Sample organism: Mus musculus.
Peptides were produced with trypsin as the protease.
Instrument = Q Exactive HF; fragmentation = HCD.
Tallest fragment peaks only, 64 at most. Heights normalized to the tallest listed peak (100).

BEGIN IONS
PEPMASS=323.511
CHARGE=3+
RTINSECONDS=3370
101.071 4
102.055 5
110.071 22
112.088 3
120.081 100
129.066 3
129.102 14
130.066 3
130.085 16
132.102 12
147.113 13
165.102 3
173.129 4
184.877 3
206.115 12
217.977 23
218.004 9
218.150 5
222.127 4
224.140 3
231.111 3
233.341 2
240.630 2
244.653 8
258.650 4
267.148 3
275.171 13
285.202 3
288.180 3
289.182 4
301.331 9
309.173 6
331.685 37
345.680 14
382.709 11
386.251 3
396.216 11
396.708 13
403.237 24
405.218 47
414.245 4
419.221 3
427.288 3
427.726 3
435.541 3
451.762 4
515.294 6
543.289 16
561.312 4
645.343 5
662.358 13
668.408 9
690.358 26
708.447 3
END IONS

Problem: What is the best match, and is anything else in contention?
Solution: RKEEFFI
Certainty: 95%

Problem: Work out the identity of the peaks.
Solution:
mz,ion
102.06,Imm-E
112.09,Imm-R-NH3
120.08,Imm-F
132.10,y(1)
285.20,b(2)
345.68,b(5)++
386.25,a(3)
414.25,b(3)
419.22,b(6)++
515.29,a(4)
543.29,b(4)
662.36,a(5)
690.36,b(5)